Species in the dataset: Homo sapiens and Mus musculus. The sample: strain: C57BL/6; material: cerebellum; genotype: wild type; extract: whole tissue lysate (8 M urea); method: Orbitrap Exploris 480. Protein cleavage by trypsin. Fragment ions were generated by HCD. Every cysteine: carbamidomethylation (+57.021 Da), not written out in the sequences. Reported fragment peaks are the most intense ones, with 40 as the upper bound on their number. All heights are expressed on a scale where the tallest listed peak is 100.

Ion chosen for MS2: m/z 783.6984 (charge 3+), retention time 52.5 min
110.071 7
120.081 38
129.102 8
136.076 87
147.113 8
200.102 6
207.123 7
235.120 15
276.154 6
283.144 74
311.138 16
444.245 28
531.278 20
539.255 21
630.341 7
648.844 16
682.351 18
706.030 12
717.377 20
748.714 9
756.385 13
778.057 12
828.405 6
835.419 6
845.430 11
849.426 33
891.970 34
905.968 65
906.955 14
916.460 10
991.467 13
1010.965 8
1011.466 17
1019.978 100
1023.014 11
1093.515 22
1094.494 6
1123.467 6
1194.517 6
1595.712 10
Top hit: YFGGTEDRLSCFAQSVSPAEK
Probability: 99%
PTMs: only the fixed ones | Molecular formula: C102H153N27O35S | Theoretical neutral mass: 2348.0743 Da | Error: -0.4 ppm | Share of listed intensity explained: 61% | Cleavages seen: 11 of 20 | Protein: Fascin (Fscn1, Q61553) | Position in protein: 111-131 | Species: Mus musculus | Precursor neutral mass: 2348.073 Da | Stretches of unproven order: G4-F12, P18-A19
What each peak is:
110.071 7 ?
120.081 38 immonium F
129.102 8 y1-H2O+
136.076 87 immonium Y
147.113 8 y1+
200.102 6 int AQ
207.123 7 ?
235.120 15 ?
276.154 6 y2+
283.144 74 a2+
311.138 16 b2+
444.245 28 y4+
531.278 20 y5+
539.255 21 ?
630.341 7 y6+
648.844 16 ?
682.351 18 ?
706.030 12 ?
717.377 20 y7+
748.714 9 ?
756.385 13 ?
778.057 12 ?
828.405 6 y8-NH3+
835.419 6 ?
845.430 11 y8+
849.426 33 ?
891.970 34 ?
905.968 65 ?
906.955 14 ?
916.460 10 y9+
991.467 13 y18++
1010.965 8 y19-H2O++
1011.466 17 y19-NH3++
1019.978 100 y19++
1023.014 11 ?
1093.515 22 y20++
1094.494 6 ?
1123.467 6 ?
1194.517 6 ?
1595.712 10 ?